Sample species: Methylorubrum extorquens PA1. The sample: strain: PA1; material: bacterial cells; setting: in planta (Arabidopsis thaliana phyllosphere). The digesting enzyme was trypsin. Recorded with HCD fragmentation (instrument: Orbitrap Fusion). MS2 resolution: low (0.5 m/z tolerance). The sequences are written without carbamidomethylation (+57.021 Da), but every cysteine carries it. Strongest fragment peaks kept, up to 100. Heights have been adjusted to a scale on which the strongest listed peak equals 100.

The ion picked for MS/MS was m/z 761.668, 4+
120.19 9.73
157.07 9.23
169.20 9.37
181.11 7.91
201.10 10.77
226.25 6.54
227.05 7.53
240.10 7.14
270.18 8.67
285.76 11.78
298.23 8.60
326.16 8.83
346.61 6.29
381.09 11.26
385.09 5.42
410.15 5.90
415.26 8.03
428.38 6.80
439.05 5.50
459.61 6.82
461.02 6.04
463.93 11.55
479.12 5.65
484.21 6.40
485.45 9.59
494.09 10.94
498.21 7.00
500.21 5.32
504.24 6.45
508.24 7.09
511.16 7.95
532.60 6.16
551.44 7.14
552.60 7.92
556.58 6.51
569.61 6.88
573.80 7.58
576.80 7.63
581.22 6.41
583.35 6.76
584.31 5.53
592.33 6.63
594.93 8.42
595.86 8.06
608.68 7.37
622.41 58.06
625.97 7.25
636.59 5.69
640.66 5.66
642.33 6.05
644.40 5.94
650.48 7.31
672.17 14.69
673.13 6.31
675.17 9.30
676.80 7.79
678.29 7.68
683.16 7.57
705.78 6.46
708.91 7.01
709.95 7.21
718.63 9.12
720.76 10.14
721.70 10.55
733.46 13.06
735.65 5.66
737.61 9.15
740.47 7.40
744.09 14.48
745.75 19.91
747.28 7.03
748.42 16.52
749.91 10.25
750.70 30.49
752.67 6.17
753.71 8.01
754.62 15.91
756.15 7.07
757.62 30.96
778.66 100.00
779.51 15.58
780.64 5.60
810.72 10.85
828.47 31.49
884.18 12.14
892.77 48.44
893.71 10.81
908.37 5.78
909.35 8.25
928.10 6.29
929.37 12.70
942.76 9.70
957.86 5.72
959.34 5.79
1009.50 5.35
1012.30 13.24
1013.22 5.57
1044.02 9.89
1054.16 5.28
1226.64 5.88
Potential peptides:
- VADALLGLGFGFVEVGGVVPQPQPGNPRPR - 99%
PTMs: none | Formula: C139H219N39O38 | Share of listed intensity explained: 23% | Backbone bonds with an ion: 9 of 29 | Source protein: Dihydroorotate dehydrogenase (quinone) (pyrD, B7KZJ5) | Organism: Methylorubrum extorquens
Annotated peaks:
m/z 120.19: Imm-F
m/z 157.07: y1-18
m/z 428.38: y3
m/z 583.35: b6
m/z 672.17: y12^2+
m/z 721.70: y13^2+
m/z 745.75: y21^3+
m/z 749.91: y14^2+
m/z 778.66: y15^2+
m/z 892.77: y17^2+
m/z 1044.02: y20^2+
m/z 1226.64: y11-17